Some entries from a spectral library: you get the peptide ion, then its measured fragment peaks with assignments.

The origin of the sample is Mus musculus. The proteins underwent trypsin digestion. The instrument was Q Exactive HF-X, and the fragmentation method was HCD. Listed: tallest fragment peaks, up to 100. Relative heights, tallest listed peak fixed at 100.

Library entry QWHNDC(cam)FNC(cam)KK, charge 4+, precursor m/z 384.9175
• [101.072]=4 (a1)
• [102.055]=4
• [104.053]=3
• [110.072]=14 (imm H)
• [116.017]=6
• [119.049]=3
• [120.081]=100 (imm F)
• [120.092]=2
• [129.102]=25 (y1-18)
• [130.065]=4
• [130.087]=6 (y1-17)
• [131.082]=2
• [132.081]=3
• [133.043]=6 (imm C(cam))
• [133.061]=2
• [136.076]=49
• [147.044]=4
• [147.113]=9 (y1)
• [157.097]=3
• [159.077]=2
• [159.092]=4 (imm W)
• [170.060]=2
• [175.119]=8
• [189.088]=8
• [191.118]=18
• [193.097]=2
• [203.603]=3
• [217.082]=9
• [219.113]=8
• [221.092]=4
• [223.108]=11
• [228.134]=2
• [259.158]=3
• [270.122]=3
• [274.187]=3
• [275.082]=2
• [275.114]=2 (b4-17^2)
• [275.144]=3 (y4^2)
• [275.208]=2 (y2)
• [280.110]=2
• [285.155]=2
• [288.120]=3
• [289.132]=2
• [303.914]=4
• [303.957]=2
• [312.178]=2
• [323.622]=2
• [332.135]=2 (b5-18^2)
• [332.628]=3 (b5-17^2)
• [348.679]=5 (y5^2)
• [352.193]=2
• [352.833]=2
• [359.198]=9
• [367.136]=2 (internal-HND)
• [376.409]=3
• [380.414]=4 (p-18^4)
• [380.664]=3 (p-17^4)
• [398.157]=2
• [402.284]=4
• [407.211]=3
• [407.708]=7
• [409.231]=6
• [412.152]=2 (b6-18^2)
• [414.714]=7
• [416.220]=5
• [420.182]=3 (y6-17^2)
• [423.720]=4
• [428.695]=4 (y6^2)
• [435.178]=3 (b3-17)
• [435.239]=7 (y3)
• [443.717]=2
• [452.221]=6
• [458.229]=3
• [464.526]=4
• [465.751]=2
• [467.236]=28
• [468.594]=7
• [472.229]=2
• [486.207]=2 (y7^2)
• [493.747]=5
• [494.264]=16
• [502.755]=16
• [507.545]=2
• [517.311]=9
• [532.254]=4 (y4-17)
• [543.227]=2 (y8^2)
• [549.294]=6
• [557.270]=2
• [611.756]=2 (y9^2)
• [646.355]=7
• [664.249]=6 (b5-17)
• [668.300]=2
• [681.275]=3 (b5)
• [696.346]=3 (y5)
• [703.375]=7
• [717.389]=18
• [814.403]=2
• [831.431]=4
• [841.418]=2
• [846.431]=3
Posterior probability: 99%

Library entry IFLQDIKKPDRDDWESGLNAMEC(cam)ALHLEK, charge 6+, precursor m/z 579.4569
• [102.056]=14 (imm E)
• [104.053]=41 (imm M)
• [110.072]=12 (imm H)
• [120.081]=53 (imm F)
• [127.087]=16
• [129.066]=8
• [129.102]=30 (y1-18)
• [130.065]=13
• [130.086]=15 (y1-17)
• [133.043]=8 (imm C(cam))
• [136.076]=6
• [141.066]=7
• [143.118]=10 (internal-GL-28)
• [147.113]=31 (y1)
• [158.093]=19 (internal-NA-28)
• [159.092]=9 (imm W)
• [171.113]=14 (internal-GL)
• [175.090]=17 (internal-AM-28)
• [186.087]=14 (internal-NA)
• [199.109]=8
• [203.085]=9 (internal-AM)
• [224.103]=7
• [228.135]=7 (internal-LN)
• [233.096]=11 (internal-ME-28)
• [233.165]=100 (a2)
• [242.151]=8 (internal-LQ)
• [251.150]=9 (internal-LH)
• [258.145]=11 (y2-18)
• [261.092]=12 (internal-ME)
• [261.160]=55 (b2)
• [272.070]=6
• [276.155]=16 (y2)
• [303.940]=9
• [343.108]=8
• [357.177]=14 (internal-LQD)
• [374.245]=6 (b3)
• [377.516]=6 (y9^3)
• [389.241]=19 (y3)
• [427.859]=10
• [435.729]=23 (y7^2)
• [491.245]=68 (y8-18^2)
• [500.250]=37 (y8^2)
• [526.299]=36 (y4)
• [529.326]=30
• [562.826]=8
• [565.771]=48 (y9^2)
• [593.248]=8
• [595.300]=8
• [601.290]=28 (y10^2)
• [606.288]=6
• [617.331]=7 (b5)
• [633.992]=8 (b15^3)
• [639.389]=18 (y5)
• [649.797]=14 (y11-17^2)
• [657.002]=6
• [657.330]=13
• [658.310]=27 (y11^2)
• [663.005]=7 (b16^3)
• [676.009]=16
• [676.340]=25
• [682.010]=21 (b17^3)
• [706.333]=6
• [710.422]=26 (y6)
• [710.705]=6
• [714.856]=6 (y12^2)
• [724.346]=11
• [747.484]=8
• [756.371]=6
• [757.725]=8 (b19^3)
• [758.047]=8
• [758.393]=7
• [771.867]=7
• [793.424]=7
• [820.411]=9
• [820.903]=6
• [827.377]=7
• [835.893]=8
• [836.390]=11
• [853.406]=6
• [854.925]=6
• [855.413]=8
• [863.921]=9
• [870.451]=33 (y7)
• [883.427]=17
• [883.931]=21
• [885.950]=6
• [892.436]=37
• [948.972]=9
• [949.469]=11
• [950.482]=14 (b15^2)
• [956.965]=11
• [960.589]=15
• [965.972]=14
• [981.481]=7 (y8-18)
• [999.495]=32 (y8)
• [1005.996]=10
• [1014.006]=12 (b17-17^2)
• [1022.511]=54 (b17^2)
• [1079.050]=15 (b18^2)
• [1130.531]=7 (y9)
Posterior probability: 99%

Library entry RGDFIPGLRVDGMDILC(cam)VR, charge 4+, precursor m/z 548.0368
• [104.053]=5 (imm M)
• [110.072]=5
• [115.087]=2
• [120.081]=21 (imm F)
• [129.102]=2
• [133.044]=2 (imm C(cam))
• [136.076]=6
• [141.102]=4
• [169.097]=10
• [175.087]=2
• [175.119]=19 (y1)
• [177.103]=14
• [184.107]=3
• [187.108]=25
• [193.097]=3
• [201.123]=6
• [205.097]=5
• [212.103]=20
• [215.103]=4
• [217.097]=3
• [221.092]=3
• [232.112]=2
• [235.108]=53
• [263.102]=7
• [274.155]=6 (y4^2)
• [274.187]=7 (y2)
• [282.182]=2
• [288.203]=5
• [298.157]=2
• [303.938]=7
• [325.187]=7
• [329.156]=16 (b3)
• [351.203]=4
• [407.236]=4
• [407.737]=6
• [411.225]=4
• [415.748]=23
• [416.250]=73
• [417.192]=2 (y3-17)
• [434.218]=41 (y3)
• [435.211]=6
• [435.280]=7
• [436.276]=8
• [448.231]=2 (a4)
• [470.254]=5
• [470.590]=5
• [471.229]=9
• [476.229]=28 (b4)
• [476.595]=18
• [477.223]=6
• [506.309]=16
• [508.778]=3
• [529.040]=2
• [529.290]=2 (y4-18)
• [534.284]=4 (y14^3)
• [541.612]=2
• [559.295]=7
• [561.315]=8 (a5)
• [564.303]=4
• [573.304]=2
• [589.310]=16 (b5)
• [608.832]=4
• [613.834]=11 (b11^2)
• [619.396]=8
• [620.397]=16
• [620.838]=2
• [629.846]=9
• [638.360]=2 (internal-PGLRVD)
• [642.346]=14 (b12^2)
• [656.359]=2
• [660.387]=9 (y5)
• [665.362]=13
• [693.869]=6
• [707.870]=8 (b13^2)
• [713.889]=14
• [718.872]=6
• [729.385]=5
• [733.436]=9
• [734.438]=20
• [738.424]=4
• [752.390]=5 (y13^2)
• [752.897]=5 (y13^2 iso1)
• [756.867]=3 (b14-17^2)
• [757.381]=2
• [765.380]=100 (b14^2)
• [775.412]=8 (y6)
• [792.410]=2 (y14-17^2)
• [800.919]=31 (y14^2)
• [814.469]=3
• [821.924]=11 (b15^2)
• [830.497]=13
• [831.493]=46
• [844.404]=2
• [869.455]=4 (b16-18^2)
• [903.468]=5
• [941.452]=8
• [963.477]=2 (y8)
• [1016.537]=5
• [1117.581]=3
• [1145.590]=2
Posterior probability: 99%